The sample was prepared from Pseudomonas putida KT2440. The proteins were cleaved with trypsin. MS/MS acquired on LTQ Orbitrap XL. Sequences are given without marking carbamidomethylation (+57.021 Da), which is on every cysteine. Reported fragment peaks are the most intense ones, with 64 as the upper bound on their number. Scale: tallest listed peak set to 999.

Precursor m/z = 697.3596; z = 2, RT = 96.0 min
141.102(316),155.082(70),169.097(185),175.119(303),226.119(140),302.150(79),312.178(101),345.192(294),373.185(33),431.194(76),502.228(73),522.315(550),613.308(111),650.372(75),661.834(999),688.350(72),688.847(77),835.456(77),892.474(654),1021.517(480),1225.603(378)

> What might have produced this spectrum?
1. APGFEGGQQPLHR: strong, 90%

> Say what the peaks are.
175.12 = y1, 312.18 = y2, 522.32 = y4, 650.37 = y5, 835.46 = y7, 892.47 = y8, 1021.52 = y9, 1225.60 = y11, 613.31 = y11^2+, 661.83 = y12^2+, 169.10 = b2, 226.12 = b3, 373.19 = b4, 502.23 = b5, 141.10 = a2, 345.19 = a4, 688.35 = p-H2O^2+, 155.08 = PG internal, 302.15 = PGF internal, 431.19 = PGFE internal, 688.85 = p-H2O^2+ M+1

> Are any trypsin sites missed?
None.

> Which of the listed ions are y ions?
y1, y2, y4, y5, y7, y8, y9, y11 and y12.